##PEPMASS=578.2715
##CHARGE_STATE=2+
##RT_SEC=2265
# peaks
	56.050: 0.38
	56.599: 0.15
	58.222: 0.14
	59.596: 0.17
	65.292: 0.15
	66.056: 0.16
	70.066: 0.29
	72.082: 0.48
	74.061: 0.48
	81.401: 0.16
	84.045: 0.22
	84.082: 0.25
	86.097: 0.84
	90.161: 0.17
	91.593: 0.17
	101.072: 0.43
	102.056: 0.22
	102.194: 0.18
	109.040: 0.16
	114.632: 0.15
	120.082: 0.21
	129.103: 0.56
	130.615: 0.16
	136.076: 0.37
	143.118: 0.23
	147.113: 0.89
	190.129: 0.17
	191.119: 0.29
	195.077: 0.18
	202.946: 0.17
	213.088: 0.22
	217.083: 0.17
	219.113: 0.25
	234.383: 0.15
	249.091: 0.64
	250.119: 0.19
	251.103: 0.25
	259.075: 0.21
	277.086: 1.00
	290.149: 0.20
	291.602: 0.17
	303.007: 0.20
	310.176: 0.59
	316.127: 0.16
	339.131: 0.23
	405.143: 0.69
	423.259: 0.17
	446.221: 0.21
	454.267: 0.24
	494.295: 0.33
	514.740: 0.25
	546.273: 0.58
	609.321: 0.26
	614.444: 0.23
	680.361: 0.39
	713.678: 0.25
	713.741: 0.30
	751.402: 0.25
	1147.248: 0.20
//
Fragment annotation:
b2	277.09
y1	147.11
immonium L/I	86.10
b3	405.14
a2	249.09
y2	310.18
p-CH4SO++	546.27
y1-H2O	129.10
immonium Q	101.07
y6	680.36
immonium Y	136.08
y4	494.30
y5	609.32
y7	751.40
immonium K-NH3	84.08
b2-CH4SO	213.09
immonium E	102.06
immonium E-H2O	84.05
b2-H2O	259.08
y3	423.26
Candidate: M[Oxidation]EQAADALYK
Assignment confidence: confident, 99%
Elemental formula: C49H78N12O18S
Error: +0.6 ppm
Matched intensity: 52%
Cleavages seen: 8 of 9
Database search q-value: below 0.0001
Source protein: Pyruvate dehydrogenase E1 component subunit alpha (CNAG_07660, J9VTB3)
Residues: 94-103
Measured neutral mass: 1154.528 Da
Residues the ladder does not order: M1-E2

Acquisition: The sample was taken from Cryptococcus neoformans VNI. Conditions of this sample: strain: clinical isolate 2807 (VNI); material: cytoplasmic protein extract of yeast cells; medium: minimal medium. Digestion was done with trypsin. The instrument used was Q Exactive HF.